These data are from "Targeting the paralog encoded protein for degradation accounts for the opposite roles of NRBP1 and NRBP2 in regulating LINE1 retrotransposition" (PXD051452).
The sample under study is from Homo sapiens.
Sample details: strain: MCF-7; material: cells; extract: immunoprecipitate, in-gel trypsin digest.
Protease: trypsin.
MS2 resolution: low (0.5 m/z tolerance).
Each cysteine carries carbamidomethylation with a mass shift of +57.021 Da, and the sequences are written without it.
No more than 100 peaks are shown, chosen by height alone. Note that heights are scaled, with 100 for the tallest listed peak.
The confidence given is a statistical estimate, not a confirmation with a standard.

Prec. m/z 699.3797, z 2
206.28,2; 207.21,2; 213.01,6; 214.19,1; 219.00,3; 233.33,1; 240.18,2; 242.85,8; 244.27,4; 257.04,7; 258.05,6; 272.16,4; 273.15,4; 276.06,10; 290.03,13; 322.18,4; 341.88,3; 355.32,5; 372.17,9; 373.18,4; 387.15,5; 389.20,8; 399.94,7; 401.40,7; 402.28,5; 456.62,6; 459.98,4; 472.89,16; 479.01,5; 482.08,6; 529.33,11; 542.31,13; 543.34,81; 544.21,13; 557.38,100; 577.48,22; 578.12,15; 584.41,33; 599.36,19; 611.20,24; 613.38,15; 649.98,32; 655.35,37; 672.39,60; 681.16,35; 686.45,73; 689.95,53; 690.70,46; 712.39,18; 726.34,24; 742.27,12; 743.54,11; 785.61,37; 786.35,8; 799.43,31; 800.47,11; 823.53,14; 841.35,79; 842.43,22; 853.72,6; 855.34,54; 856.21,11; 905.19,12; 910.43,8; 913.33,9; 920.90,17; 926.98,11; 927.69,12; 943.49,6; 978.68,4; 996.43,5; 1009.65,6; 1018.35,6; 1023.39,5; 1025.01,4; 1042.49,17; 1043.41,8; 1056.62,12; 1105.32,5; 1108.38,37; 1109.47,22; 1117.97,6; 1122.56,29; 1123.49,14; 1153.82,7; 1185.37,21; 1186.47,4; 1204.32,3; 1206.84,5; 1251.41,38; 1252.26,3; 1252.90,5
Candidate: VIEEQLEPAVE[+14.0157]K (high, 85%); else something else (very low, 15%)
PTMs: methylation on E11; Precursor mass error: -0.1 ppm; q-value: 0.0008; Protein: Leucine-rich PPR motif-containing protein, mitochondrial (LRPPRC, P42704); Residues: 1225-1236; Observed mass: 1396.745 Da; Residues whose order the peaks leave open: P8-A9
Identified fragments: 213.01 b2 | 272.16 y2-H2O | 273.15 y2-NH3 | 290.03 y2 | 372.17 y3-NH3 | 389.20 y3 | 557.38 y5 | 599.36 b5 | 649.98 y11 2+ | 686.45 y6 | 689.95 p-H2O 2+ | 712.39 b6 | 799.43 y7 | 800.47 y7 M+1 | 823.53 b7-H2O | 841.35 b7 | 842.43 b7 M+1 | 910.43 y8-NH3 or a8 | 927.69 y8 | 1009.65 b9 | 1056.62 y9 | 1108.38 b10 | 1109.47 b10 M+1 | 1185.37 y10 | 1186.47 y10 M+1 | 1251.41 b11 | 1252.26 b11 M+1